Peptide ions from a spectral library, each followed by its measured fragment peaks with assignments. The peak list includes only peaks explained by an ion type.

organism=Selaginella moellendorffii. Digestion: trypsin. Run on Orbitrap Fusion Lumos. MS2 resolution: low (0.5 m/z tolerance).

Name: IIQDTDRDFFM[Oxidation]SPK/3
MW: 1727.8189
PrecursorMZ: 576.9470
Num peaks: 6
199.29 2 a2
501.82 3 y12^3+
630.62 2 y10^2+
688.19 14 y11^2+
752.22 100 y12^2+
808.76 10 y13^2+
ID confidence: very high

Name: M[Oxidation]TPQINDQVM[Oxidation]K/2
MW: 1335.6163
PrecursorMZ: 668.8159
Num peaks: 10
249.15 3 b2
521.39 3 y4
545.09 51 y9^2+
587.48 5 b5
636.26 14 y5
660.09 100 p-18^2+
750.51 9 y6
863.71 3 y7
1088.82 27 y9
1089.83 12 y9 13C
ID confidence: very high

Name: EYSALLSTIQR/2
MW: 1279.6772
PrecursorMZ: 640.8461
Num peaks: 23
416.39 10 y3
433.30 25 b4-18
517.43 27 y4
518.43 11 y4 13C
546.42 48 b5-18
547.50 13 b5-18 13C
564.44 21 b5
604.51 100 y5
605.45 27 y5 13C
631.70 77 p-18^2+
659.51 27 b6-18
660.58 14 b6-18 13C
677.55 38 b6
678.60 10 b6 13C
717.62 82 y6
718.60 25 y6 13C
764.57 15 b7
830.70 29 y7
901.81 11 y8
960.69 11 b9-18
988.85 22 y9
989.82 8 y9 13C
1106.82 11 b10
ID confidence: very high

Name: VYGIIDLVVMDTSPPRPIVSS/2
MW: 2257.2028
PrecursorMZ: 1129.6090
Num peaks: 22
852.72 100 y8
853.71 42 y8 13C
873.73 11 b8
874.65 5 b8 13C
939.71 13 y9
972.86 7 b9
973.69 5 b9 13C
1040.84 7 y10
1103.90 14 b10
1104.84 9 b10 13C
1155.84 14 y11
1156.81 10 y11 13C
1218.96 7 b11
1286.91 13 y12
1287.84 9 y12 13C
1386.06 15 y13
1387.00 13 y13 13C
1388.96 41 b13-18
1389.93 26 b13-18 13C
1406.94 24 b13
1408.00 14 b13 13C
1485.07 6 y14
ID confidence: very high

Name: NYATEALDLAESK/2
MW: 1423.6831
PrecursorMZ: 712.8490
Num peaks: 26
349.28 12 b3
363.35 10 y3
434.35 12 y4
547.49 8 y5
579.47 8 b5
633.46 14 b6-17
650.52 13 b6
656.03 11 y12^2+
662.54 34 y6
663.42 10 y6 13C
704.19 100 p-18^2+
746.50 15 b7-17
763.60 16 b7
775.63 31 y7
846.68 39 y8
847.61 14 y8 13C
975.75 36 y9
976.75 12 y9 13C
991.76 9 b9
1062.82 26 b10
1063.73 8 b10 13C
1076.77 62 y10
1077.74 20 y10 13C
1147.84 68 y11
1148.86 25 y11 13C
1191.78 12 b11
ID confidence: very high

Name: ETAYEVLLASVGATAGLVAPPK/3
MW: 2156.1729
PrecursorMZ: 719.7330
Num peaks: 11
341.40 43 y3
676.67 12 y15^2+
681.63 17 y7
873.76 36 b18^2+
909.32 100 b19^2+
919.65 11 b8
981.80 13 y11
990.63 20 b9
991.77 10 b9 13C
1014.91 6 y21^2+
1059.73 10 b10-18
ID confidence: very high